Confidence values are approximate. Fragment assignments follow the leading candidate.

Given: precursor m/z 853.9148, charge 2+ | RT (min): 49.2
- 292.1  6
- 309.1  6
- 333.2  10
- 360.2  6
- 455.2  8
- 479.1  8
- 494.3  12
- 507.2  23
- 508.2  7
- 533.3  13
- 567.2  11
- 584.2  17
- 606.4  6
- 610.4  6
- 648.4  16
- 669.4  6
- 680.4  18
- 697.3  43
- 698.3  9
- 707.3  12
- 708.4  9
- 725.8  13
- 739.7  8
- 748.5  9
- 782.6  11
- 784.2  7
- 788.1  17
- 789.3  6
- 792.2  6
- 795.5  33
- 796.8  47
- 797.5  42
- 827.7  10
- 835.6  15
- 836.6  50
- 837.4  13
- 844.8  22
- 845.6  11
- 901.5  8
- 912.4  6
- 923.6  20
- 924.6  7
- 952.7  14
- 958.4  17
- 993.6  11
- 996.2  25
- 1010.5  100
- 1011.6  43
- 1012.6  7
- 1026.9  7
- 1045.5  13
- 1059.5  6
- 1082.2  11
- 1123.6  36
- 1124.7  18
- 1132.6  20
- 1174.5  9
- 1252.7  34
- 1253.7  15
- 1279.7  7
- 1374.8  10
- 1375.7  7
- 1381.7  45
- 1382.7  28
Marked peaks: b3-NH3 309.1; y3 333.2; b4 455.2; y5 533.3; b5-NH3 567.2; b5 584.2; y6 648.4; a6 669.4; b6-NH3 680.4; b6 697.3; b6 13C 698.3; y13++ 748.5; y7 795.5; y14++ 796.8; p-H2O++ 844.8; b8 912.4; y8 923.6; y8 13C 924.6; y9-NH3 993.6; y9 1010.5; y9 13C 1011.6; b9 1059.5; y10 1123.6; y10 13C 1124.7; b10 1174.5; y11 1252.7; y11 13C 1253.7; b12 1374.8; b12 13C 1375.7; y12 1381.7; y12 13C 1382.7
Assignment: NPNEEISQFDSISVK (prob. 99%)
Chemical formula: C73H115N19O28
Calculated mass: 1705.8159 Da
Error: -0.5 ppm
Share of listed intensity explained: 60%
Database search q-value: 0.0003
Residues whose order the peaks leave open: S11-I12, S13-K15

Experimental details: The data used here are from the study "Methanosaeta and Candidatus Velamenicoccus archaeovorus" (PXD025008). Recorded for this sample: run type: fraction series; organism: Methanosaeta and Candidatus Velamenicoccus archaeovorus (enrichment culture); material: cells; medium: methanogenic medium with limonene as carbon source; extract: 10 000 S pellet (10kS cells); fraction: gel slice 10. enzyme=trypsin. Spectra from LTQ Orbitrap Velos, fragmentation method CID. MS2 resolution: low (0.5 m/z tolerance).